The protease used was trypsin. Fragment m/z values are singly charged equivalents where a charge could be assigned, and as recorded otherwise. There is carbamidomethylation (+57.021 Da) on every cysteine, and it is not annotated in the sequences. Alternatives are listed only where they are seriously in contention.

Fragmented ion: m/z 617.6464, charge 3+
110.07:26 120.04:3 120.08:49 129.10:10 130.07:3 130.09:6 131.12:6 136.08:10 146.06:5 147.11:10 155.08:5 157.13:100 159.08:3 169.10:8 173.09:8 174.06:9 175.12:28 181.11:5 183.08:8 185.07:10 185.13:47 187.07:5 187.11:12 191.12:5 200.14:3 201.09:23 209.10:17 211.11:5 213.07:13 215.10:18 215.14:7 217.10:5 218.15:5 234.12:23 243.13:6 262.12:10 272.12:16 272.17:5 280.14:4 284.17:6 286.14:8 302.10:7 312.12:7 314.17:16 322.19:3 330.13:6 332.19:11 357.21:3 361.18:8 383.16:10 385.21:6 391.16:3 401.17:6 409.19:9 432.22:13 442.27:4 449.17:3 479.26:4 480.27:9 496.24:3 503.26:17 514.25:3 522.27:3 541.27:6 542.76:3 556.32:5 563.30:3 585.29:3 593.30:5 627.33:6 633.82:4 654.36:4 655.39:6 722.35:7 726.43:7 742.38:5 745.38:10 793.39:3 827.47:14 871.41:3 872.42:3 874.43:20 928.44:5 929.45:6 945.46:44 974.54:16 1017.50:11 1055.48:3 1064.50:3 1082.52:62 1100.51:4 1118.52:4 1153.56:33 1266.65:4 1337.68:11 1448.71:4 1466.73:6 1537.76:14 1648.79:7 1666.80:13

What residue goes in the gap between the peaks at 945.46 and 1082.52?
Subtraction gives 137.06, which matches the residue mass of histidine (H) (137.06).

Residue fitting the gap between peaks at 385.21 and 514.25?
Difference 129.04, in line with glutamate (E) (residue mass 129.04).

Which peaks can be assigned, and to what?
  175.12 y1
  361.18 y3
  432.22 y4
  503.26 y5
  745.38 y7
  874.43 y8
  945.46 y9
  1082.52 y10
  1153.56 y11
  1266.65 y12
  633.82 y12²⁺
  1337.68 y13
  1466.73 y14
  1537.76 y15
  1666.80 y16
  185.13 b2
  314.17 b3
  385.21 b4
  514.25 b5
  585.29 b6
  928.44 y9-NH3
  1064.50 y10-H2O
  1448.71 y14-H2O
  1648.79 y16-H2O
  496.24 b5-H2O
  157.13 a2
  357.21 a4
  159.08 int. AD-CO
  173.09 int. EA-CO
  181.11 int. AH-CO
  183.08 int. EA-H2O
  187.07 int. AD
  201.09 int. EA
  209.10 int. AH
  215.14 int. LE-CO
  243.13 int. LE
  272.12 int. AEA
  280.14 int. AHA
  312.12 int. EAE-H2O
  322.19 int. LAH
  330.13 int. EAE
  401.17 int. EAEA
  409.19 int. AHAE
  110.07 imm(H)
  929.45 y9-NH3+i

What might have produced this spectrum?
ALEAEALAHAEELAAADR
Confidence in the match: 99%
Other contenders: none in contention

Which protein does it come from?
LOW QUALITY PROTEIN: myosin heavy chain, non-muscle (LOC118264677, A0A9R0E7Q1, Spodoptera frugiperda), residues 1684 to 1701; number of other genes with the same peptide: 1.